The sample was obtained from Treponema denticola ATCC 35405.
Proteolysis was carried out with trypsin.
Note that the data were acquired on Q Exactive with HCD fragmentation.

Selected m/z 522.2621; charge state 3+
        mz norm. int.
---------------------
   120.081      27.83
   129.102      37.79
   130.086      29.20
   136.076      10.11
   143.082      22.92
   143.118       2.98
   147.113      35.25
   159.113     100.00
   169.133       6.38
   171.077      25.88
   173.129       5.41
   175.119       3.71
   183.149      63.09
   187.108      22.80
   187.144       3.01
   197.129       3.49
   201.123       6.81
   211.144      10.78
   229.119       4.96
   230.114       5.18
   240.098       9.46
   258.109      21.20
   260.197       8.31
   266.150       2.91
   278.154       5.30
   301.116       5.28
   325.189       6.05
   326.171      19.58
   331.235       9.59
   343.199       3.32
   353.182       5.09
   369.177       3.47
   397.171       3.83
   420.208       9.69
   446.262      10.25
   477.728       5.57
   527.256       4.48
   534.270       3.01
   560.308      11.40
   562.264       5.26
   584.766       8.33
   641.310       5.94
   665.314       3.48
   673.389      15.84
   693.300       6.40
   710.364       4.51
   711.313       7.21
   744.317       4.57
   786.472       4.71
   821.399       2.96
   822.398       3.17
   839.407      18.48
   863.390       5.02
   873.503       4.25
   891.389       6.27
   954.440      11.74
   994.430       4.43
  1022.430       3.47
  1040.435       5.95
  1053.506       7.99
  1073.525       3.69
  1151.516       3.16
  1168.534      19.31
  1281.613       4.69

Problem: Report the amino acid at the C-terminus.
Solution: K = lysine.

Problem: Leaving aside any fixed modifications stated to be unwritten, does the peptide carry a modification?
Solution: No modification to report.

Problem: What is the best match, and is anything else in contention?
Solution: SVPIDVDEREFMK - 0.99

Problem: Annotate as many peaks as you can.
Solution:
* 147.11 = y1
* 278.15 = y2
* 710.36 = y5
* 839.41 = y6
* 420.21 = y6^2
* 954.44 = y7
* 477.73 = y7^2
* 1053.51 = y8
* 527.26 = y8^2
* 1168.53 = y9
* 584.77 = y9^2
* 1281.61 = y10
* 641.31 = y10^2
* 187.11 = b2
* 129.10 = y1-H2O
* 130.09 = y1-NH3
* 821.40 = y6-H2O
* 1151.52 = y9-NH3
* 266.15 = b3-H2O
* 562.26 = b10-NH3^2
* 159.11 = a2
* 169.13 = internal-VP-CO
* 183.15 = internal-PI-CO
* 197.13 = internal-VP
* 201.12 = internal-ID-CO
* 211.14 = internal-PI
* 229.12 = internal-ID
* 326.17 = internal-PID
* 120.08 = F immonium

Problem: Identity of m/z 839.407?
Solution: The ion at m/z 839.407 is y6, corresponding to the last 6 residues (EREFMK), charge 1+.